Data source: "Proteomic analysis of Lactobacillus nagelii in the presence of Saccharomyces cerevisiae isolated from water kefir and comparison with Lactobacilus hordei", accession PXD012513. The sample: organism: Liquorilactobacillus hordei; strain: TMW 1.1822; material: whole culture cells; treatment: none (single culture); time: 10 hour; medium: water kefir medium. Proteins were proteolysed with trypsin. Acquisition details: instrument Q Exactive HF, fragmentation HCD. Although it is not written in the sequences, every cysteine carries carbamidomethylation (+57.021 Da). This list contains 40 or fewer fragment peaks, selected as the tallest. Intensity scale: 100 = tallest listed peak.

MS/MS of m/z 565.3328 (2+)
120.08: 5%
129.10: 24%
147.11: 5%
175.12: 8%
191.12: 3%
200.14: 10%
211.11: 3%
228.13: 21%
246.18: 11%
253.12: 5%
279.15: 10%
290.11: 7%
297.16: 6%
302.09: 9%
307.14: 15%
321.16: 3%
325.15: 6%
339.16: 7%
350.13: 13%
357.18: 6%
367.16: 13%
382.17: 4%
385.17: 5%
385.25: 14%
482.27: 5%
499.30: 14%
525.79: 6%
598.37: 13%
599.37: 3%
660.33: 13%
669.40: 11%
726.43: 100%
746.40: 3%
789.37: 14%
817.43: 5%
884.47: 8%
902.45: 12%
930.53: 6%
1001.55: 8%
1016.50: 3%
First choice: KAIASQGIDVK - 0.90
Molecular formula: C49H88N14O16
Theoretical neutral mass: 1128.6503 Da
Explained intensity: 15%
Bonds covered: 5 of 10
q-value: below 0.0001
Organism: Liquorilactobacillus hordei
Neutral mass: 1128.651 Da
Order not shown by the fragments: K1-A2, S5-D9
Peak assignments:
120.08: 5% [?]
129.10: 24% [y1-H2O]
147.11: 5% [y1]
175.12: 8% [?]
191.12: 3% [?]
200.14: 10% [b2]
211.11: 3% [?]
228.13: 21% [?]
246.18: 11% [y2]
253.12: 5% [?]
279.15: 10% [?]
290.11: 7% [?]
297.16: 6% [?]
302.09: 9% [?]
307.14: 15% [?]
321.16: 3% [?]
325.15: 6% [?]
339.16: 7% [?]
350.13: 13% [?]
357.18: 6% [?]
367.16: 13% [?]
382.17: 4% [?]
385.17: 5% [?]
385.25: 14% [?]
482.27: 5% [?]
499.30: 14% [?]
525.79: 6% [?]
598.37: 13% [?]
599.37: 3% [?]
660.33: 13% [?]
669.40: 11% [?]
726.43: 100% [?]
746.40: 3% [y7]
789.37: 14% [?]
817.43: 5% [y8]
884.47: 8% [?]
902.45: 12% [?]
930.53: 6% [y9]
1001.55: 8% [?]
1016.50: 3% [?]